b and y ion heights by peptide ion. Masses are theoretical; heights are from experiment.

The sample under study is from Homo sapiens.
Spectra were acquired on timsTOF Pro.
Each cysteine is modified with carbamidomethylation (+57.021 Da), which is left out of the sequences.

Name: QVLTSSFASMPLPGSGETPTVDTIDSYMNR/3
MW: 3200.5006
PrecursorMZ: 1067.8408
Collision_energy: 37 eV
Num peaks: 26
289.1619 62 y2
341.2183 40 b3
420.2024 23 y3
442.2660 39 b4
529.2980 47 b5
583.2657 24 y4
616.3301 100 b6
670.2977 47 y5
706.3297 68 y12++
756.8536 63 y13++
763.3985 73 b7
785.3246 44 y6
834.4356 37 b8
898.4088 41 y7
921.4677 43 b9
970.4387 60 y18++
999.4564 18 y8
1026.9807 9 y19++
1052.5081 63 b10
1075.5072 47 y20++
1114.4834 28 y9
1141.0273 60 y21++
1149.5609 20 b11
1184.5435 91 y22++
1262.6449 46 b12
1411.6522 28 y12

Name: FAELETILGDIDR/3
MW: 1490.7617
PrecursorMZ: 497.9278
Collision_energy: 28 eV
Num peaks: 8
348.1554 72 b3
403.2299 92 y3
461.2395 52 b4
575.2784 84 y5
590.2820 78 b5
637.3353 100 y11++
688.3624 56 y6
801.4465 79 y7

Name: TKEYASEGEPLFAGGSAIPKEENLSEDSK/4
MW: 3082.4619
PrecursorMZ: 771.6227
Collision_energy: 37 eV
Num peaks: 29
230.1499 45 b2
234.1448 99 y2
359.1925 38 b3
478.2144 56 y4
522.2559 100 b4
546.7458 75 b10++
565.2464 52 y5
589.7804 78 y10++
593.2930 59 b5
638.3068 78 y11++
678.3304 64 y6
680.3250 68 b6
694.8488 7 y12++
712.3406 56 b13++
792.3734 71 y7
802.3941 58 y15++
809.3676 40 b7
830.9048 67 y16++
866.3890 20 b8
866.4234 88 y17++
921.4160 29 y8
939.9576 50 y18++
995.4316 48 b9
996.4996 51 y19++
1045.0260 57 y20++
1050.4586 35 y9
1205.5685 34 b11
1275.6063 38 y11
1388.6903 73 y12